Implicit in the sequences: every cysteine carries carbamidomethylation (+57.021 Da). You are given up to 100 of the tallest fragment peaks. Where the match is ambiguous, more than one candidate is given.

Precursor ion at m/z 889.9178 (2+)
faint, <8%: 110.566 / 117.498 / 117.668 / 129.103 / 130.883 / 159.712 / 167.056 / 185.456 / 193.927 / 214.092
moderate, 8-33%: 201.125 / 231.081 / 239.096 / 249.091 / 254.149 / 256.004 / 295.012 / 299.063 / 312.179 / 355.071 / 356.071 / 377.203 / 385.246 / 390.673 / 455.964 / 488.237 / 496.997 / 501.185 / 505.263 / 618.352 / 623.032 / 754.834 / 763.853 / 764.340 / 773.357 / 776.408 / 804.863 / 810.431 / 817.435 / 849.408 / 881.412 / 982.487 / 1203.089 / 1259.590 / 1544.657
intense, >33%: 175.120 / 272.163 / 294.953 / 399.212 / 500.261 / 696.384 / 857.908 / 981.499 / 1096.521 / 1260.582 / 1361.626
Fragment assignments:
y1 175.120
VT internal 201.125
TM[+15.9949]-H2O internal 231.081
TM[+15.9949] internal 249.091
b3-H2O 254.149
b3 272.163
y2 312.179
y3 399.212
y4 500.261
y6 696.384
y14 2+ 804.863
y7 810.431
p-NH3 2+ 881.412
y9 981.499
y10 1096.521
y11 1259.590
Proposed peptides:
1. GLTM[+15.9949]TYDGNNPVTSHR, secure
Modified residues: oxidation on M4; Molecular formula: C73H115N23O27S; Mass error: +8.8 ppm; Matched intensity: 50%; Organism: Homo sapiens; Neutral mass: 1777.821 Da; Residues whose order the peaks leave open: G1-L2, M4-T5, G8-N9, P11-V12

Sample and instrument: Sample source (organism): Homo sapiens. The data were collected using HCD fragmentation.